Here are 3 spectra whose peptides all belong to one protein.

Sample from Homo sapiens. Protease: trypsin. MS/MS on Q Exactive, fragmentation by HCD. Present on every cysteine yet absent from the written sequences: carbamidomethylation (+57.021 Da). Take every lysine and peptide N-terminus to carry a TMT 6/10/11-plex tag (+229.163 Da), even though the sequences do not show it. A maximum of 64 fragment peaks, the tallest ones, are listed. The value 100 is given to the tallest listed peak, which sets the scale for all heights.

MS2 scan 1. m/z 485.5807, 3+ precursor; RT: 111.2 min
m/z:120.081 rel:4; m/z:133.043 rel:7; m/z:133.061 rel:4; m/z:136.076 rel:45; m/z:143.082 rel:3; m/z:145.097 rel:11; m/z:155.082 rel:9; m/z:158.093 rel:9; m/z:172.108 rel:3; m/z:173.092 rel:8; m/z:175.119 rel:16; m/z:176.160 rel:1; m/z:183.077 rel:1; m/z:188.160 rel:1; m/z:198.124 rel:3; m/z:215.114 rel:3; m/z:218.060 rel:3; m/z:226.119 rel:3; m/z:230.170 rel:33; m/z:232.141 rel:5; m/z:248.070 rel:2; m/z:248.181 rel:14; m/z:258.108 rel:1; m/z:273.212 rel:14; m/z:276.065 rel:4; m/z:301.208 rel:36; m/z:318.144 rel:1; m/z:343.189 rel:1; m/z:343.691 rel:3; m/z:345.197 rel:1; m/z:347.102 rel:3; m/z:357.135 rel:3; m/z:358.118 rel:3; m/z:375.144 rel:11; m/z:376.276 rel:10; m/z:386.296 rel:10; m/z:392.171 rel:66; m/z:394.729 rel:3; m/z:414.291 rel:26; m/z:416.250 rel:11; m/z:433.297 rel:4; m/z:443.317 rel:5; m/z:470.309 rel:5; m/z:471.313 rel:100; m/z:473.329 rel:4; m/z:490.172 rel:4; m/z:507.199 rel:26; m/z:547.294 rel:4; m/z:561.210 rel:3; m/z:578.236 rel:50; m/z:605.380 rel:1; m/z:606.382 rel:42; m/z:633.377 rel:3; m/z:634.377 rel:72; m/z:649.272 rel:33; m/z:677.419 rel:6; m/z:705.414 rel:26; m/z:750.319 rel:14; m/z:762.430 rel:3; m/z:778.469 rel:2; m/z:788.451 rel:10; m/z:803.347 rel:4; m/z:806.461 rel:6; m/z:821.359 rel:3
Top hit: AIGYATAADCGR
Conf.: very high
What each peak is: 133.043 = imm(C(cam)) | 136.076 = imm(Y) | 143.082 = internal AA | 145.097 = internal AT-CO | 155.082 = internal AT-H2O | 158.093 = y1-NH3 | 173.092 = internal AT | 175.119 = y1 | 215.114 = y2-NH3 | 218.060 = internal CG | 230.170 = tag ion | 232.141 = y2 | 248.070 = internal DC-CO | 258.108 = internal AAD | 273.212 = a1 | 276.065 = internal DC | 301.208 = b1 | 347.102 = internal ADC | 375.144 = y3-NH3 | 386.296 = a2 | 392.171 = y3 | 414.291 = b2 | 443.317 = a3 | 471.313 = b3 | 490.172 = y4-NH3 | 507.199 = y4 | 561.210 = y5-NH3 | 578.236 = y5 | 606.382 = a4 | 634.377 = b4 | 649.272 = y6 | 677.419 = a5 | 705.414 = b5 | 750.319 = y7 | 778.469 = a6 | 788.451 = b6-H2O | 803.347 = y8-H2O | 806.461 = b6 | 821.359 = y8

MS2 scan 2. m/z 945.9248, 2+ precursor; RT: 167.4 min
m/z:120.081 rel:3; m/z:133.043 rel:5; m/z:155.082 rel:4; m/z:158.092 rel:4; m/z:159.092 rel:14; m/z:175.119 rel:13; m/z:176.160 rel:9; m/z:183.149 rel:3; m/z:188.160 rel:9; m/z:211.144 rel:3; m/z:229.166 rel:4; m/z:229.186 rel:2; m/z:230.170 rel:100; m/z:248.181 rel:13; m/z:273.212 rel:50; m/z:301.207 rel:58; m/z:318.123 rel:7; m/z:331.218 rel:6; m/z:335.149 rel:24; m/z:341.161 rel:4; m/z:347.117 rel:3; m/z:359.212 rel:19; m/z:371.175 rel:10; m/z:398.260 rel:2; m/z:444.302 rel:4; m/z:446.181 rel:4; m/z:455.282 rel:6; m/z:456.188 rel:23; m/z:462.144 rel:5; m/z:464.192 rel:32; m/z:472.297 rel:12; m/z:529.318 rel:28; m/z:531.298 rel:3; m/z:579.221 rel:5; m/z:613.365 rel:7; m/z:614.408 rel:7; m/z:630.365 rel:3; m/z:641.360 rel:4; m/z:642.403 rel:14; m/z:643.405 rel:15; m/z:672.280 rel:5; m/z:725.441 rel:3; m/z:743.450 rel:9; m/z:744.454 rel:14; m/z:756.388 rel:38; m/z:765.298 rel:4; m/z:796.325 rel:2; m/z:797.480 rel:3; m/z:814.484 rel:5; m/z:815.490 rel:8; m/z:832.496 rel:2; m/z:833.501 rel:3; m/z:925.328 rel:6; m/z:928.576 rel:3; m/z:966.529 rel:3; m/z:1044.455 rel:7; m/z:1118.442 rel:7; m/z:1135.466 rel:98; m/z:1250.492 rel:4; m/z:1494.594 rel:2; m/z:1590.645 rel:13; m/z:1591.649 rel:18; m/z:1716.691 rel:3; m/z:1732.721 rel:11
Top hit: APGWDPLCWDECR
Conf.: very high
What each peak is: 133.043 = imm(C(cam)) | 155.082 = internal PG | 158.092 = y1-NH3 | 159.092 = imm(W) | 175.119 = y1 | 183.149 = internal PL-CO | 211.144 = internal PL | 230.170 = tag ion | 273.212 = a1 | 301.207 = b1 | 318.123 = y2-NH3 | 335.149 = y2 | 341.161 = internal PGW | 347.117 = internal CW | 371.175 = internal PLC | 398.260 = b2 | 446.181 = y3-H2O | 455.282 = b3 | 456.188 = internal PGWD | 462.144 = internal CWD | 464.192 = y3 | 579.221 = y4 | 613.365 = a4 | 641.360 = b4 | 672.280 = internal PLCWD | 756.388 = b5 | 765.298 = y5 | 925.328 = y6 | 966.529 = b7 | 1118.442 = y8-NH3 | 1135.466 = y8 | 1250.492 = y9 | 1590.645 = y12 | 1591.649 = y12 isotope

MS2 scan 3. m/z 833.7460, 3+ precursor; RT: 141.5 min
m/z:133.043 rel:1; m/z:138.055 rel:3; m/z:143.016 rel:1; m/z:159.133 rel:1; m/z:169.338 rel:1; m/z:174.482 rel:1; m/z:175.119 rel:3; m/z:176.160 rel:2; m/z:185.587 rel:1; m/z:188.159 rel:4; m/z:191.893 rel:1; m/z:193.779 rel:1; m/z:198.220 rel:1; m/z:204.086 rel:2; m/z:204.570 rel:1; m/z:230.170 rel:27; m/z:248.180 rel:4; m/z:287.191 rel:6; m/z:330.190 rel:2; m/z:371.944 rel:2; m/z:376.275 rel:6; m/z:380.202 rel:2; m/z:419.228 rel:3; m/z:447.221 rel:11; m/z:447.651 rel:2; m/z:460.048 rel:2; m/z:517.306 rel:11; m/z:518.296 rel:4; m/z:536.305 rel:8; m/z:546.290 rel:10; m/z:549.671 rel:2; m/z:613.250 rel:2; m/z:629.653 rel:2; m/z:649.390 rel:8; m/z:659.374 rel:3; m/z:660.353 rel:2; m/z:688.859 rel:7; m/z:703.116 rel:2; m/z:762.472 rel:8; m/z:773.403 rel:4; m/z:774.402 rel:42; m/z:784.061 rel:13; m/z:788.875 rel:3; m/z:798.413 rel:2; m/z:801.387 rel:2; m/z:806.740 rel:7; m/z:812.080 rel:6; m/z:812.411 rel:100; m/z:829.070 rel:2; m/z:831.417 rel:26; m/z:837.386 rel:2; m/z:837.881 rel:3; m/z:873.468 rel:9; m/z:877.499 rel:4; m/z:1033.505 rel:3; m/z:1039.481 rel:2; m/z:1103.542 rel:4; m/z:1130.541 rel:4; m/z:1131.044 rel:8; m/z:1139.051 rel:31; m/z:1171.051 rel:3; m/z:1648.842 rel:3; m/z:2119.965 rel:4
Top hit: GCVLDVCM(+15.99)GGGDRDILCK
Conf.: very high
What each peak is: 133.043 = imm(C(cam)) | 230.170 = tag ion | 287.191 = b1 | 376.275 = y1 | 419.228 = a2 | 447.221 = b2 | 517.306 = y6++ | 518.296 = a3 | 536.305 = y2 | 546.290 = b3 | 649.390 = y3 | 659.374 = b4 | 660.353 = y10++ | 762.472 = y4 | 774.402 = b5 | 812.411 = prec-CH4SO+++ | 873.468 = b6 | 877.499 = y5 | 1033.505 = b7

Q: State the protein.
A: IgGFc-binding protein (FCGBP, Q9Y6R7).